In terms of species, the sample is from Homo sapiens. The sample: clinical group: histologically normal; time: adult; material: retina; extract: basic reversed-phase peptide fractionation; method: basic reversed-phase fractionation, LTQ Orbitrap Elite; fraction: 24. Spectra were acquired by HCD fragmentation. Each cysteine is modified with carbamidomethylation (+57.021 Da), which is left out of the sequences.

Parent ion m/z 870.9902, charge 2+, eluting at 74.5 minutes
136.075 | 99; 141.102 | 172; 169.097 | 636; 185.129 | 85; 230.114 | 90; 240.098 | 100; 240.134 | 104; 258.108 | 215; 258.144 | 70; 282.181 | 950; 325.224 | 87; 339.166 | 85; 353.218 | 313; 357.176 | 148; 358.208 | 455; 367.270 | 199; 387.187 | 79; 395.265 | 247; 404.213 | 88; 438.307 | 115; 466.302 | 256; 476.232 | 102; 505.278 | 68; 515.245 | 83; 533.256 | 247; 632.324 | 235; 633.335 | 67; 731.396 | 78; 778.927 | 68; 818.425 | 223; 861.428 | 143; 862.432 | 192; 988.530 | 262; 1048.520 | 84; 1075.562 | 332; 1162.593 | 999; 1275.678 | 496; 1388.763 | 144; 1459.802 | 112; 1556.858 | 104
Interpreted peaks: internal AP-CO (141.102), internal AP (169.097), b2 (185.129), internal EQ-CO (230.114), internal EQ-H2O (240.098), internal APA (240.134), internal EQ (258.108), y2-H2O (258.144), b3 (282.181), a4 (325.224), internal VEQ-H2O (339.166), b4 (353.218), internal VEQ (357.176), y3-NH3 (387.187), internal PALI (395.265), y3 (404.213), a5 (438.307), b5 (466.302), y4-H2O (515.245), y4 (533.256), y5 (632.324), y6 (731.396), y15²⁺ (778.927), y7 (818.425), y9 (988.530), y10 (1075.562), y11 (1162.593), y12 (1275.678), y13 (1388.763), y14 (1459.802), y15 (1556.858)
Candidate peptides:
  IAPALISSGLSVVEQEK, 0.99
Theoretical neutral mass: 1739.9669 Da
Error: -0.6 ppm
Explained intensity: 84%
Organism: Homo sapiens
Observed mass: 1739.966 Da
Order taken from the database: I1-A2, G9-L10, Q15-K17